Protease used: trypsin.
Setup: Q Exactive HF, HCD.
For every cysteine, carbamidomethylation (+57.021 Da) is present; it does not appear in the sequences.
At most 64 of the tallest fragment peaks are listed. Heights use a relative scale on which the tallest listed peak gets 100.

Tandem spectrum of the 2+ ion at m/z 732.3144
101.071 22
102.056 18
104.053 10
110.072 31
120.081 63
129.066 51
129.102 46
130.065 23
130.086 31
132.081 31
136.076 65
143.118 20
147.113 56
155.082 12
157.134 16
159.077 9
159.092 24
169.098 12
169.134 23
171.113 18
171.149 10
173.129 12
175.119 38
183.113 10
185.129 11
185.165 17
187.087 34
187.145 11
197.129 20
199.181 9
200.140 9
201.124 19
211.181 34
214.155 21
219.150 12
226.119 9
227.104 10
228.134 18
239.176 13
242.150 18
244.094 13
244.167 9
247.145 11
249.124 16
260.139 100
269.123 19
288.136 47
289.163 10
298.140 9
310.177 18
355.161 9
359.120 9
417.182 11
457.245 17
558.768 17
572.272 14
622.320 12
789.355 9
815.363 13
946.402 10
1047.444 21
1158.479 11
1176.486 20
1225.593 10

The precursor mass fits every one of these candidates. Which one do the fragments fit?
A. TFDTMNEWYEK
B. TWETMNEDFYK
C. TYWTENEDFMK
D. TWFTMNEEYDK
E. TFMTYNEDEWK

Answer: B
Matched b and y ion counts: 2 for A, 10 for B, 1 for C, 3 for D and 2 for E.

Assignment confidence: high, 99%
Annotation:
102.056 → imm(E)
104.053 → imm(M)
120.081 → imm(F)
129.102 → y1-H2O
130.086 → y1-NH3
136.076 → imm(Y)
147.113 → y1
159.092 → imm(W)
260.139 → a2
288.136 → b2
310.177 → y2
359.120 → int NED
417.182 → b3
457.245 → y3
572.272 → y4
815.363 → y6
946.402 → y7
1047.444 → y8
1158.479 → y9-H2O
1176.486 → y9